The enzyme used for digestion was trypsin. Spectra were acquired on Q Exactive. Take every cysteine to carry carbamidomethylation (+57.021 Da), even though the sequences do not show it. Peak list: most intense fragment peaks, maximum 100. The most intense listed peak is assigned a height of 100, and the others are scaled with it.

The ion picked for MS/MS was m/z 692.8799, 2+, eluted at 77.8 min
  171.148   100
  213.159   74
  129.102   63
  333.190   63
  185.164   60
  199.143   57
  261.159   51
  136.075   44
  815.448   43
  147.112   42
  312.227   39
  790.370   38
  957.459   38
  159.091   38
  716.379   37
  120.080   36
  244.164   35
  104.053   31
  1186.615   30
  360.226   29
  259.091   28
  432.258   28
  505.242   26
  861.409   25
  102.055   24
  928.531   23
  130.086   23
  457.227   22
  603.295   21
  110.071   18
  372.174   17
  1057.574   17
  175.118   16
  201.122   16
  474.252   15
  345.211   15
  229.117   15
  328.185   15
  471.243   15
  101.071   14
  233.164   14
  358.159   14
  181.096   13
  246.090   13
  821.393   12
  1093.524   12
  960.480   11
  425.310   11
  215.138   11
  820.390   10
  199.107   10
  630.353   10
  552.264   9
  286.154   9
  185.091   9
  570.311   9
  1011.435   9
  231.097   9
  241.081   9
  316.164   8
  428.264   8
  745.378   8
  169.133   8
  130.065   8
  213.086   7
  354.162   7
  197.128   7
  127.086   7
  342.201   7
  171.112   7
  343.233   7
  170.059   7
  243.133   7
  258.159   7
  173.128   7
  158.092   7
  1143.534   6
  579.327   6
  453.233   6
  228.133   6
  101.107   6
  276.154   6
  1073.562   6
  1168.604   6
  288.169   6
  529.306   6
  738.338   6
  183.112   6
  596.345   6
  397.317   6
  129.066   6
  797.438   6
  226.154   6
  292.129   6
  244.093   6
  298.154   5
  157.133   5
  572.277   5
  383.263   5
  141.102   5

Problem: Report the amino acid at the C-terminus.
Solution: Lysine, written K.

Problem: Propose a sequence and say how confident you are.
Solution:
#1 VVEEIVIEETPK (confidence 0.99)

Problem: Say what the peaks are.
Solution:
y1	147.11
y2	244.16
y3	345.21
y4	474.25
y5	603.30
y6	716.38
y7	815.45
y8	928.53
y9	1057.57
y10	1186.62
b2	199.14
b3	328.19
b4	457.23
b5	570.31
y1-H2O	129.10
y1-NH3	130.09
y2-H2O	226.15
y7-H2O	797.44
y10-H2O	1168.60
a2	171.15
int. EIV	342.20
int. EEI-H2O	354.16
int. VEE	358.16
int. EEI	372.17
int. VEEI	471.24
immonium K	101.11
immonium E	102.06

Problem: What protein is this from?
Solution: Thymopoietin b (TMPO, A0A671VAU6), residues 207 to 218.

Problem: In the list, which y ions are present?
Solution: y1, y2, y3, y4, y5, y6, y7, y8, y9 and y10.

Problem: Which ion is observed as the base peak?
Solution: The peak at m/z 171.148 comes from a2, that is, the first 2 residues (VV), charge 1+, minus CO.